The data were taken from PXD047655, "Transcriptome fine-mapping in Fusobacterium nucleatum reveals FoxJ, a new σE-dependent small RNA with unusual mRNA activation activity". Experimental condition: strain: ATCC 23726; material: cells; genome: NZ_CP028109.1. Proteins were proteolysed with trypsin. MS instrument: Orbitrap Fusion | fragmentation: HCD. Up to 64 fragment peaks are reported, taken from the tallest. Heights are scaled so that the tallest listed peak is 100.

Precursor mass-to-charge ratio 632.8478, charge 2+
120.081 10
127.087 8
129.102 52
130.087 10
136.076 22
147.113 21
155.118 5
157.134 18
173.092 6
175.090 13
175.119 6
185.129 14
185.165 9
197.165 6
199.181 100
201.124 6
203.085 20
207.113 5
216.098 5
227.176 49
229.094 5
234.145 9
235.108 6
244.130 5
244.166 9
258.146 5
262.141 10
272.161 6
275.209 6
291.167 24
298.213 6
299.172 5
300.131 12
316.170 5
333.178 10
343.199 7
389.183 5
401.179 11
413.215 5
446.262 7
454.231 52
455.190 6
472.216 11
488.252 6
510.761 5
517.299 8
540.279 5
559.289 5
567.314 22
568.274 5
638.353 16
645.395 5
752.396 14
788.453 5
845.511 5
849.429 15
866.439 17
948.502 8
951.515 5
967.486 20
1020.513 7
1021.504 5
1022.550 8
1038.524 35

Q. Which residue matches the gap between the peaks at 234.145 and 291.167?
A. The spacing of 57.022 matches glycine (G), whose residue mass is 57.021.

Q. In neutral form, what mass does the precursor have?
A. 1263.681 Da; that is (m/z − 1.00728) times 2.

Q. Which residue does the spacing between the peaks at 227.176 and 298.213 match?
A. A gap of 71.037 fits alanine (A), residue mass 71.037.

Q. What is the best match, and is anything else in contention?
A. LLATNNALYGSK (confident, 99%)

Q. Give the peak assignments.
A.
mz,ion
129.102,y_1-H2O
130.087,y_1-NH3
136.076,immonium Y
147.113,y_1
157.134,internal LA-CO
173.092,internal AT
185.129,internal LA
199.181,a_2
216.098,internal TN
227.176,b_2
229.094,internal NN
234.145,y_2
291.167,y_3
298.213,b_3
299.172,internal NAL
300.131,internal NNA
401.179,internal ATNN
413.215,internal NNAL
454.231,y_4
510.761,y_10-H2O++
567.314,y_5
638.353,y_6
752.396,y_7
866.439,y_8
967.486,y_9
1020.513,y_10-H2O
1021.504,y_10-NH3
1038.524,y_10
Further peaks fit a co-eluting peptide: KLAYATVAIADK, 2+, precursor 632.37. Ions: y_2 262.141, y_3 333.178, y_4 446.262, y_5 517.299, y_8 788.453, y_9 951.515, y_10 1022.550